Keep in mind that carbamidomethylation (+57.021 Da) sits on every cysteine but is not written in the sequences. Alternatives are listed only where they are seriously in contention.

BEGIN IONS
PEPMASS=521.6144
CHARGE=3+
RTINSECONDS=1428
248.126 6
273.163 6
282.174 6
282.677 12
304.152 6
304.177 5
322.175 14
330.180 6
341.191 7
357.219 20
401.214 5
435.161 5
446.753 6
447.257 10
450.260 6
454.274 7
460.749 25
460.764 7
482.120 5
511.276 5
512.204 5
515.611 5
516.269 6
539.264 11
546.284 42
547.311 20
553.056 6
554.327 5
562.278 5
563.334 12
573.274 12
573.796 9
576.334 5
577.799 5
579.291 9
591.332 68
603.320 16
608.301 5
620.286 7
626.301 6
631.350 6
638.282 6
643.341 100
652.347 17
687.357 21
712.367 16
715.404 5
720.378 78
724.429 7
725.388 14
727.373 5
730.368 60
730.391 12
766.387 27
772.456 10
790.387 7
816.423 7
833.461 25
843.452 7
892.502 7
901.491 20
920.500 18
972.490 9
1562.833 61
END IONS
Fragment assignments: [(322.175, "y(5)++"), (341.191, "SRP internal"), (357.219, "b(3)"), (454.274, "b(4)"), (460.749, "b(8)++"), (515.611, "prec-H2O+++"), (546.284, "y(4)"), (563.334, "a(5)"), (573.796, "b(10)++"), (591.332, "b(5)"), (626.301, "y(5)-NH3"), (643.341, "y(5)"), (712.367, "y(6)-H2O"), (720.378, "b(6)"), (725.388, "y(12)++"), (730.368, "y(6)"), (816.423, "b(7)-NH3"), (833.461, "b(7)"), (843.452, "y(7)"), (920.500, "b(8)"), (972.490, "y(8)")]
Candidates: {"LSRPHELSPELER": "99%"}
Molecular formula: C67H111N21O22
Calculated monoisotopic mass: 1561.8213 Da
Precursor error: +0.1 ppm
Backbone bonds with an ion: 9 of 12
Protein match: Oligoendopeptidase F (CCNA_03422, A0A0H3CEW3)
Protein's organism: Caulobacter vibrioides
Residues whose order the peaks leave open: S2-R3, L11-R13

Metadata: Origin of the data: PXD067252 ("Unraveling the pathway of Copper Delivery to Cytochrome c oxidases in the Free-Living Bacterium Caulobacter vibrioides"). Source species: Caulobacter vibrioides NA1000. Conditions of this sample: strain: NA1000; material: whole cells. Proteolysis: trypsin. For these measurements the instrument was timsTOF Pro.